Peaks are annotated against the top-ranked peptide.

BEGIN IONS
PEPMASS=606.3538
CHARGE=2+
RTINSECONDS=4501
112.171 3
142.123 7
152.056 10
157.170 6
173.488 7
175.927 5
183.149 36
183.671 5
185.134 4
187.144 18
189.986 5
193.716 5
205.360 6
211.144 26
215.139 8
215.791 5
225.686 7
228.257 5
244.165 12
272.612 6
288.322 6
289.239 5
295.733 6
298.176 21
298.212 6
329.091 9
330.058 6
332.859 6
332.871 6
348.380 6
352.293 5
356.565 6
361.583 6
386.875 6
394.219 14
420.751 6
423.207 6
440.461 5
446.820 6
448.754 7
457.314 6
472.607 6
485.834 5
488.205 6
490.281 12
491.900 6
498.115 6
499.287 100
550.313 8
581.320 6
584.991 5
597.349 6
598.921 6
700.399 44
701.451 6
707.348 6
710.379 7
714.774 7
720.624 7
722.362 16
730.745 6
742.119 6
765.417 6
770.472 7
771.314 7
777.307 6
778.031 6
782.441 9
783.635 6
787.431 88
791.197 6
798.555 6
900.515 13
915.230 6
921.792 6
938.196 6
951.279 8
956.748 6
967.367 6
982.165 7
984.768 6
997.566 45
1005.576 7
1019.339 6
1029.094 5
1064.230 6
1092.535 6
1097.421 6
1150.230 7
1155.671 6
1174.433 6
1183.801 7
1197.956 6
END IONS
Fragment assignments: 700.399 -> y6, 787.431 -> y7, 394.219 -> y7(2+), 900.515 -> y8, 997.566 -> y9, 499.287 -> y9(2+), 215.139 -> b2, 490.281 -> y9-H2O(2+), 187.144 -> a2, 597.349 -> precursor-H2O(2+), 298.176 -> internal PLS
Candidates:
1. LTPLSPEVISR (confidence 90%)
Modified residues: none | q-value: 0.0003 | Protein match: Elongation factor Tu, chloroplastic (CHLRE_02g098450v5, A8I232) | Taxon: Chlamydomonas reinhardtii | Precursor neutral mass: 1210.693 Da | Stretches of unproven order: L1-T2, P6-R11

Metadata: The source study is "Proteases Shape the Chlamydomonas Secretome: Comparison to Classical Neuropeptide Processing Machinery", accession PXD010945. Sample organism: Chlamydomonas reinhardtii. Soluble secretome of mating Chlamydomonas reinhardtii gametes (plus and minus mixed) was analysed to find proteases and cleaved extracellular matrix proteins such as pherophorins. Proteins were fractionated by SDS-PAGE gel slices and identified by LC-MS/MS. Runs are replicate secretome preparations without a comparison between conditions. Sample details: material: soluble secretome of mating gametes; extract: SDS-PAGE gel slice, tryptic digest. Protein digestion was performed with trypsin. Data acquired on Orbitrap Fusion.